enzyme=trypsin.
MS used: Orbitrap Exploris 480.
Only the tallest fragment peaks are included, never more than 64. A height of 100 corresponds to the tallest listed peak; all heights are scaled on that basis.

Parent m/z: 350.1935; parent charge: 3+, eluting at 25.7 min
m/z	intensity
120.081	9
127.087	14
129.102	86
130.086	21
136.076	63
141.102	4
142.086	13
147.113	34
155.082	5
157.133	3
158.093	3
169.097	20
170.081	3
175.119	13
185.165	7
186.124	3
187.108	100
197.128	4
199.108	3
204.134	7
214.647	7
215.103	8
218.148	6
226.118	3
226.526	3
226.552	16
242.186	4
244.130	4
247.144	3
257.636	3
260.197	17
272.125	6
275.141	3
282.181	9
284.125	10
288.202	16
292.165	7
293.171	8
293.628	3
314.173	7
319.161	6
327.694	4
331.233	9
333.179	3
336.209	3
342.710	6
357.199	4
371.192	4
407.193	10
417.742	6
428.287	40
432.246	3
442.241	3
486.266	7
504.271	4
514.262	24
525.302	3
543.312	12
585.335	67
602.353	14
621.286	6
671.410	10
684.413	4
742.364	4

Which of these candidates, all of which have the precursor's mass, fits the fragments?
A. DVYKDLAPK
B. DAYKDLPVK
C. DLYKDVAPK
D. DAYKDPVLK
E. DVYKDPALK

It is E, DVYKDPALK. Count of matched b and y ions: 9 for A, 1 for B, 1 for C, 2 for D and 11 for E.

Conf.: 99%
Fragment annotation: [(129.102, "y1-H2O"), (130.086, "y1-NH3"), (136.076, "immonium Y"), (141.102, "int. PA-CO"), (147.113, "y1"), (169.097, "int. PA"), (187.108, "a2"), (214.647, "y4++"), (215.103, "b2"), (242.186, "y2-H2O"), (244.130, "int. KD"), (260.197, "y2"), (282.181, "int. PAL"), (284.125, "int. DPA"), (292.165, "int. YK"), (327.694, "y6-NH3++"), (331.233, "y3"), (336.209, "y6++"), (407.193, "int. YKD"), (417.742, "y7++"), (428.287, "y4"), (525.302, "y5-H2O"), (543.312, "y5"), (621.286, "b5"), (671.410, "y6")]